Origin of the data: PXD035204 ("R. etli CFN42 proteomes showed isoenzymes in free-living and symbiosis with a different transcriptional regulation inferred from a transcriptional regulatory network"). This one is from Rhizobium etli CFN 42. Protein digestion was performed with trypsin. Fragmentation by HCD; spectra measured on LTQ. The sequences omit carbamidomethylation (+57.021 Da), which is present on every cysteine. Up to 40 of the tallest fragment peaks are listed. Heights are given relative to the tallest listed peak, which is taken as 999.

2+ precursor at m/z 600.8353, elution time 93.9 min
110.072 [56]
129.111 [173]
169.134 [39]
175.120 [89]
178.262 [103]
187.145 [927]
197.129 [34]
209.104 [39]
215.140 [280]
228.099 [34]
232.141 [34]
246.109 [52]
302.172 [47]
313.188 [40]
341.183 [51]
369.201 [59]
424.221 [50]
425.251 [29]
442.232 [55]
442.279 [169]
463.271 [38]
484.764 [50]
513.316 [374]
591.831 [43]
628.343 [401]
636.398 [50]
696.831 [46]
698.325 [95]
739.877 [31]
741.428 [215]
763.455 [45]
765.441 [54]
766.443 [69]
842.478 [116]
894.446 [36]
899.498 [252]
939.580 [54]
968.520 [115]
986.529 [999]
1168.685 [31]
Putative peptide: TLSGTIDAPLGR [99%]
Share of listed intensity explained: 80%; Bonds covered: 9 of 11; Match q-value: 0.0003; From protein: Pseudouridine synthase (rluD, Q2K4Y2); Location: 208-219; Neutral mass: 1199.656 Da
Peak assignments: y1+ +R 175.120, y2+ +G 232.141, y4+ +PL 442.279, y5+ +A 513.316, y6+ +D 628.343, y7+ +I 741.428, y8+ +T 842.478, y9+ +G 899.498, y10+ +S 986.529, b2+ +TL 215.140, b3+ +S 302.172, y4-NH3+ 425.251, y10-H2O+ 968.520, y10-H2O++ 484.764, b2-H2O+ 197.129, b4-H2O+ 341.183, b5-H2O+ 442.232, a2+ 187.145, p-H2O++ 591.831, internal SGT-H2O 228.099, internal SGT 246.109